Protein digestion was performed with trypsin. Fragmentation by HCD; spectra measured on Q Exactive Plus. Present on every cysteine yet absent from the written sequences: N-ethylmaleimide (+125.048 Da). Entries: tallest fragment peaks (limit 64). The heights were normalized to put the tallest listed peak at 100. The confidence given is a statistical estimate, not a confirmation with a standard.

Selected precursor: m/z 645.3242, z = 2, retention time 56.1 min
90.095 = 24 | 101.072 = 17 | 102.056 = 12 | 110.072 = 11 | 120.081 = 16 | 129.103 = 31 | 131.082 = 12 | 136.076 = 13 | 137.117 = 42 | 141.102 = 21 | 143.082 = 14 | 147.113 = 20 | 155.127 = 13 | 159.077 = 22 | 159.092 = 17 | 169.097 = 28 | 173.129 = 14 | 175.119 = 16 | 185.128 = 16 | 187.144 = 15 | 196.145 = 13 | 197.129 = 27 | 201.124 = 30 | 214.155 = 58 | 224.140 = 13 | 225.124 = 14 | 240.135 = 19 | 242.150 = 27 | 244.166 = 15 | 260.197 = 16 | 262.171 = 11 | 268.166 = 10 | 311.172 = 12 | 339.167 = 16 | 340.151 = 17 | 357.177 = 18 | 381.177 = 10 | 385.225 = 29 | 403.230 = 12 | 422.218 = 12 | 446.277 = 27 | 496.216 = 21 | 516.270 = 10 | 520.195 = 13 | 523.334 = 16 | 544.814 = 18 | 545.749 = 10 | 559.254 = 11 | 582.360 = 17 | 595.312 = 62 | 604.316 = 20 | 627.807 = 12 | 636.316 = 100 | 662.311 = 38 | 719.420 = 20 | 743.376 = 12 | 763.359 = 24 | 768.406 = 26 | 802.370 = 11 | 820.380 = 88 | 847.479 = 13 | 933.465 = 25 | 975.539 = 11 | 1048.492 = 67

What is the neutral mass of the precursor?
1288.634 Da; that is (m/z − 1.00728) times 2.

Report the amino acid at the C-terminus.
Residue: arginine (R).

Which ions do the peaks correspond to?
{"175.119": "y1", "403.230": "y3", "662.311": "y6", "763.359": "y7", "820.380": "y8", "933.465": "y9", "1048.492": "y10", "242.150": "b2", "357.177": "b3", "802.370": "y8-H2O", "224.140": "b2-H2O", "225.124": "b2-NH3", "339.167": "b3-H2O", "340.151": "b3-NH3", "101.072": "a1", "214.155": "a2", "636.316": "precursor-H2O^2+", "131.082": "GT-CO internal", "159.077": "GT internal", "102.056": "Imm-E"}

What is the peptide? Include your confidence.
QIDLGTGSDVER [0.99]

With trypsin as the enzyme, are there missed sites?
Missed sites: 0.

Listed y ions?
y1, y3, y6, y7, y8, y9 and y10.

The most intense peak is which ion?
m/z 636.316 corresponds to precursor-H2O^2+, i.e. the whole peptide after loss of water.